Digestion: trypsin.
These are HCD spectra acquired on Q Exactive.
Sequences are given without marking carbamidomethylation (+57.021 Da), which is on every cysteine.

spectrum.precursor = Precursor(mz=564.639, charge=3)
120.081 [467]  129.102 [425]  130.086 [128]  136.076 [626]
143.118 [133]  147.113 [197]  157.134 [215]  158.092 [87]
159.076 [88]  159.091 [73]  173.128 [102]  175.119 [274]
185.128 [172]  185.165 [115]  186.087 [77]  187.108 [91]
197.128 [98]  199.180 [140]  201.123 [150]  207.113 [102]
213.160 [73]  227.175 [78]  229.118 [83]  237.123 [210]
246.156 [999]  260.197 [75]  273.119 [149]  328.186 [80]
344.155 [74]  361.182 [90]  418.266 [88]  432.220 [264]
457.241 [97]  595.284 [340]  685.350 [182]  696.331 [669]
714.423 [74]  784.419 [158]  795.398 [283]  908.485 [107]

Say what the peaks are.
175.119  y1 +R
246.156  y2 +A
361.182  y3 +D
432.220  y4 +A
595.284  y5 +Y
696.331  y6 +T
795.398  y7 +V
908.485  y8 +L
185.128  b2 +LA
457.241  b5 +SGQ
685.350  b7 +ID
784.419  b8 +V
158.092  y1-NH3
344.155  y3-NH3
157.134  a2
159.076  AS internal
173.128  VT-CO internal
185.165  VL-CO internal
186.087  GQ internal
201.123  VT internal
213.160  VL internal
229.118  ID internal
273.119  SGQ internal
328.186  IDV internal
136.076  immonium Y

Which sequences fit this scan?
{"LASGQIDVLVTYADAR": 0.99}